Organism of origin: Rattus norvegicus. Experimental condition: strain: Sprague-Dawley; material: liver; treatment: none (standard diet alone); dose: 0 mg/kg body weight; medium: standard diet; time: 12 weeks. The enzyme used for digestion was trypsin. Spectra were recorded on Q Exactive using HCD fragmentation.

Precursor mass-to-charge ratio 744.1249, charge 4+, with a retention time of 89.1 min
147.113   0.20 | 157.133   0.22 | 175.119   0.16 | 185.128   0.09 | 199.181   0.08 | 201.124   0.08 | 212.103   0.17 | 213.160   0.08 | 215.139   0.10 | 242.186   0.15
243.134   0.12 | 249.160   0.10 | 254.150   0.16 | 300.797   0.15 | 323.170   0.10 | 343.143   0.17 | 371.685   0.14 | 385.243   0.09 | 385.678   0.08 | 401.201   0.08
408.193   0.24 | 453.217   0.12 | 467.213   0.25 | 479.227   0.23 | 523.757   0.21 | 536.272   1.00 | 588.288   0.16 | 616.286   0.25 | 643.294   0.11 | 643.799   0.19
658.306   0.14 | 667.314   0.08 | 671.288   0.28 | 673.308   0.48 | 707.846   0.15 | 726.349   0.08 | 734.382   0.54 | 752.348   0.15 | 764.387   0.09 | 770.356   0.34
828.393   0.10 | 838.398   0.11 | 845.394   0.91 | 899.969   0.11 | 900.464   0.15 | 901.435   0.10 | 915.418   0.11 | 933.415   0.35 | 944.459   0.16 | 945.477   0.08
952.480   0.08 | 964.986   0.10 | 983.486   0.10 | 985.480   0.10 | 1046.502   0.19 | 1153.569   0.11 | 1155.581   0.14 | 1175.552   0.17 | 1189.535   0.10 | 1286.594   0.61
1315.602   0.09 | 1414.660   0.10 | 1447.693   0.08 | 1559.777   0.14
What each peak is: 147.113 y1, 157.133 a2, 185.128 b2, 201.124 int VT, 212.103 int PN, 215.139 int TL, 242.186 int LK, 243.134 int LE, 254.150 a3, 343.143 int PNM, 385.243 int GTLL, 385.678 b7^2+, 401.201 int LEGT, 408.193 y3, 467.213 b8^2+, 479.227 y4, 523.757 b9^2+, 588.288 b10^2+, 616.286 y5, 643.294 a6, 643.799 y12^2+, 658.306 b12-H2O^2+, 667.314 b12^2+, 671.288 b6, 673.308 y6, 707.846 y13^2+, 752.348 b7-H2O, 764.387 y14^2+, 770.356 b7, 845.394 y8, 899.969 y17^2+, 900.464 y17^2+ 13C, 915.418 b8-H2O, 933.415 b8, 944.459 y9, 1046.502 b9, 1175.552 b10, 1189.535 y11, 1286.594 y12, 1315.602 b12-H2O, 1559.777 b14
Shortlist:
1. ALN[Ammonia-loss]DHHVYLEGTLLKPNMVTAGHAC[Carbamidomethyl]TK, probability 70%
Precursor neutral mass: 2972.470 Da